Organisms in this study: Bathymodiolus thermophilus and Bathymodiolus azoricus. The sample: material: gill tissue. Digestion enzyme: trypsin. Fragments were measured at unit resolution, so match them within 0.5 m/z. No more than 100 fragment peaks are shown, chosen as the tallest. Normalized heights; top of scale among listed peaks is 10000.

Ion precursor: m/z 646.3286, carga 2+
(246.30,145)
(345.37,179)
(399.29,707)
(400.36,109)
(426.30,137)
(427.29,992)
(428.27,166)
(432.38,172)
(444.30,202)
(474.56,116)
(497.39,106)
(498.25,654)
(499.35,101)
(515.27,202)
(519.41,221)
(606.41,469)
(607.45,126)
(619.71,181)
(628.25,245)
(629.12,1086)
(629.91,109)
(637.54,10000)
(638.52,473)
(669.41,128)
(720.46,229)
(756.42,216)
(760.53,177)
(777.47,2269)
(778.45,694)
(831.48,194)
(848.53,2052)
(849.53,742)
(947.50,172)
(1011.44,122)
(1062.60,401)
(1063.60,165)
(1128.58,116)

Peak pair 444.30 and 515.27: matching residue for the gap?
The interval measures 70.97 and matches alanine (A), residue mass 71.04.

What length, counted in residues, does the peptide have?
Length: 13 residues.

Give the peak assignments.
y2 (246.30) | y3 (345.37) | b4-H2O (426.30) | b4-NH3 (427.29) | b4-NH3 M+1 (428.27) | y4 (432.38) | b4 (444.30) | b5-NH3 (498.25) | b5-NH3 M+1 (499.35) | b5 (515.27) | y5 (519.41) | y6 (606.41) | y6 M+1 (607.45) | precursor-H2O(2+) (637.54) | y7 (720.46) | b8-NH3 (756.42) | y8 (777.47) | y8 M+1 (778.45) | y9 (848.53) | y9 M+1 (849.53) | y11 (1062.60) | y11 M+1 (1063.60)

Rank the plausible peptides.
QTDVAGNSSSVVK, 0.99

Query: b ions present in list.
b4 and b5.

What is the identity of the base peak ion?
Identity of m/z 637.54: precursor-H2O(2+) - the whole peptide after loss of water.

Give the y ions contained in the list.
y2, y3, y4, y5, y6, y7, y8, y9 and y11.

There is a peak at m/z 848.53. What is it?
m/z 848.53 is identified as y9, representing the last 9 residues (AGNSSSVVK), charge 1+.